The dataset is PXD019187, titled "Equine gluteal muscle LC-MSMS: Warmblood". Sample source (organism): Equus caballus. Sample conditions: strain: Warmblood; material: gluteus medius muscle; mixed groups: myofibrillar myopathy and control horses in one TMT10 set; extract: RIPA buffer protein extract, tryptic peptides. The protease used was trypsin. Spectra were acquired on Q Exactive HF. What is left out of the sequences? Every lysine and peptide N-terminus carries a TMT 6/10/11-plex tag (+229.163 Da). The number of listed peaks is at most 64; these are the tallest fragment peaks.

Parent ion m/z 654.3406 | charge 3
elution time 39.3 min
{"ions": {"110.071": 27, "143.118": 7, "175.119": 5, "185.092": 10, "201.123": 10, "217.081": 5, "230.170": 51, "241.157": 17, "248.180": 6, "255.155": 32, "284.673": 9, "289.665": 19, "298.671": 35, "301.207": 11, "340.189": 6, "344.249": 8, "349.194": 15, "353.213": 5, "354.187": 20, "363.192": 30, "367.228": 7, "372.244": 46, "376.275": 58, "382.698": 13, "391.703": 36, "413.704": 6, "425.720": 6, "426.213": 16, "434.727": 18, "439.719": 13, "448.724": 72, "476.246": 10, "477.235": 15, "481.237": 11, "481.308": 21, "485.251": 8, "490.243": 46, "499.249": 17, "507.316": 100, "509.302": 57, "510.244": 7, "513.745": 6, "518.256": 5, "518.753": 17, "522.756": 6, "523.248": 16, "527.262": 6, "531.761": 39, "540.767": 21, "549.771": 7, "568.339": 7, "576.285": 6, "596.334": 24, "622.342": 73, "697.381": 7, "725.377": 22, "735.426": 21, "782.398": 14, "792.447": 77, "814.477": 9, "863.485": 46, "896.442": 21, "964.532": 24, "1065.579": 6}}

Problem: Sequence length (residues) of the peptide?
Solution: It contains 15 residues.

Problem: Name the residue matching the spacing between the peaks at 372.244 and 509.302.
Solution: Observed 137.058, residue mass 137.059, matched to histidine (H).

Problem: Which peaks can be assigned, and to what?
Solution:
Imm-H	110.071
SE internal	217.081
intact tag	230.170
b3^2	255.155
b4-18^2	289.665
b4^2	298.671
b1	301.207
a2	344.249
b5-18^2	354.187
b5^2	363.192
b2	372.244
y1	376.275
b6-18^2	382.698
b6^2	391.703
b7-18^2	439.719
b7^2	448.724
a3	481.308
b8-18^2	490.243
b8^2	499.249
y2	507.316
b3	509.302
b9-18^2	540.767
b9^2	549.771
a4	568.339
b10-18^2	576.285
b4	596.334
y3	622.342
a5	697.381
b5	725.377
y4	735.426
b6	782.398
y5	792.447
y6	863.485
b7	896.442
y7	964.532
y8	1065.579

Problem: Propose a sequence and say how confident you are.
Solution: AAHSEGNTTAGLDMK
Posterior probability: 99%
Other candidates: none in contention

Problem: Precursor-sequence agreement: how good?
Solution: Error -4.6 ppm vs. calculated m/z 654.3436.

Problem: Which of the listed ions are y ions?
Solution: y1, y2, y3, y4, y5, y6, y7 and y8.